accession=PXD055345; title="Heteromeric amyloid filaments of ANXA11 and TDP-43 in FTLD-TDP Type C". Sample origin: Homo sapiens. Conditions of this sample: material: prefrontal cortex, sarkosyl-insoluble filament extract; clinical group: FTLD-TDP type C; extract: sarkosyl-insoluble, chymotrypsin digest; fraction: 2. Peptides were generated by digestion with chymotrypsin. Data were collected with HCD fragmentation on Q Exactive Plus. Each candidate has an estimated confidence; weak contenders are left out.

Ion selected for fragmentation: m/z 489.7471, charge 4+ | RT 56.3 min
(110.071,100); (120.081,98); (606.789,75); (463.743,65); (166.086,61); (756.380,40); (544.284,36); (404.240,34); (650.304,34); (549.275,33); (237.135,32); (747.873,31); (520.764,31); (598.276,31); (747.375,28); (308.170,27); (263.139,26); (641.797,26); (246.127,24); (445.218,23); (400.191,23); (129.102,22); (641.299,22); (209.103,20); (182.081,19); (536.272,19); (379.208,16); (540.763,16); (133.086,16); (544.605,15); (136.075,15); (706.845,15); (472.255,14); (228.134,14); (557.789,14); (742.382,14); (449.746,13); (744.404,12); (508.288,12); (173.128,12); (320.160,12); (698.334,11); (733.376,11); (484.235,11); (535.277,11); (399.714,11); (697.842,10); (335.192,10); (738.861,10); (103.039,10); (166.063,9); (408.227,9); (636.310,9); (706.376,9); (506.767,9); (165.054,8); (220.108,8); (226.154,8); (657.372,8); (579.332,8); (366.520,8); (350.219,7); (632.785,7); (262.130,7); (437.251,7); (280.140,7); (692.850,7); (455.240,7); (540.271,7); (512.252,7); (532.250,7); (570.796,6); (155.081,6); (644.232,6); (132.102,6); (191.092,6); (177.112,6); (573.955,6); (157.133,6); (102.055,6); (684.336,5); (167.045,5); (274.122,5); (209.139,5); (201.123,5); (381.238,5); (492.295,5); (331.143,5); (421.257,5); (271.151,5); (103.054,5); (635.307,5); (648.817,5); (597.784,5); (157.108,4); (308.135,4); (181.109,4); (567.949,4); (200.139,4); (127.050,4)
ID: RGGEIREQNGDSLVHAAF (near certain, 99%)
Formula: C82H130N28O28; Precursor error: -0.8 ppm; Bonds covered: 13 of 17; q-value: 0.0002; Protein: Cytochrome b-c1 complex subunit 2, mitochondrial (UQCRC2, P22695); Order taken from the database: R1-G3, I5-R6, H15-A16
Peak labels:
102.055  Imm-E
110.071  Imm-H
120.081  Imm-F
166.086  y1
173.128  internal SL-28
181.109  internal HA-28
201.123  internal SL
209.103  internal HA
209.139  internal VH-28
237.135  internal VH
271.151  b3
280.140  internal HAA
308.170  internal VHA
335.192  b6^2
350.219  internal LVH
366.520  b10^3
379.208  internal VHAA
399.714  b7^2
400.191  b4
421.257  internal LVHA
437.251  internal SLVH
445.218  y4
463.743  b8^2
512.252  b9-17^2
520.764  b9^2
540.271  b10-18^2
540.763  b10-17^2
544.284  y5
549.275  b10^2
573.955  b16^3
597.784  b11-18^2
598.276  b11-17^2
606.789  b11^2
641.299  b12-18^2
641.797  b12-17^2
650.304  b12^2
657.372  y6
697.842  b13-18^2
698.334  b13-17^2
706.845  b13^2
744.404  y7
747.375  b14-18^2
747.873  b14-17^2
756.380  b14^2